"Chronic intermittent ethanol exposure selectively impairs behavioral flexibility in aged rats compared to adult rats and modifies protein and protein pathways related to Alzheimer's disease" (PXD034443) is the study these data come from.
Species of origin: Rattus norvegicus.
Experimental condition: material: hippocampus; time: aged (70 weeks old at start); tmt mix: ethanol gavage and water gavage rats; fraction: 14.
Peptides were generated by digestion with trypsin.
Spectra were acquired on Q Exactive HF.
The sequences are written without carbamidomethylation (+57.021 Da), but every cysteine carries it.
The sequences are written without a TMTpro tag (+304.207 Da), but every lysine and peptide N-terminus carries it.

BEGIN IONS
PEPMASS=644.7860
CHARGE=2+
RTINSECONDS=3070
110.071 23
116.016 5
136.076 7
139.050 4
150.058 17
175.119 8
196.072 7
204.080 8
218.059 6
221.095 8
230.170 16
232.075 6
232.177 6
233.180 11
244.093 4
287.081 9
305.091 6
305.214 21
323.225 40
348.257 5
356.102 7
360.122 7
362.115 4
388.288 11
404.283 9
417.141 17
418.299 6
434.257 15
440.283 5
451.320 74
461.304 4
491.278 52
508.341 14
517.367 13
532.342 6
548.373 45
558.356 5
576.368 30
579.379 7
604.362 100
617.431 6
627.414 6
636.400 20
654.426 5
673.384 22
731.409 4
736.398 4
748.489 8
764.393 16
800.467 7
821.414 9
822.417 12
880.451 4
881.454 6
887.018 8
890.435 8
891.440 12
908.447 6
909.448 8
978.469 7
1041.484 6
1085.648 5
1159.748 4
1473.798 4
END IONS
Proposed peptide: EGICGSCAM, 99%
Mods: only the fixed ones | Formula: C44[13C]7H86N12[15N]2O18S3 | Intensity explained: 36% | Backbone bonds with an ion: 8 of 8 | Neutral mass: 1287.557 Da | Cleavage: one end was not made by the enzyme | Residues whose order the peaks leave open: none
Annotated peaks:
m/z 150.058: y1 +M
m/z 221.095: y2 +A
m/z 434.257: b1 +E
m/z 491.278: b2 +G
m/z 604.362: b3 +I
m/z 764.393: b4 +C
m/z 821.414: b5 +G
m/z 908.447: b6 +S
m/z 890.435: b6-H2O
m/z 576.368: a3
m/z 736.398: a4
m/z 880.451: a6
m/z 287.081: internal CGS-H2O
m/z 305.091: internal CGS
m/z 305.214: cleaved tag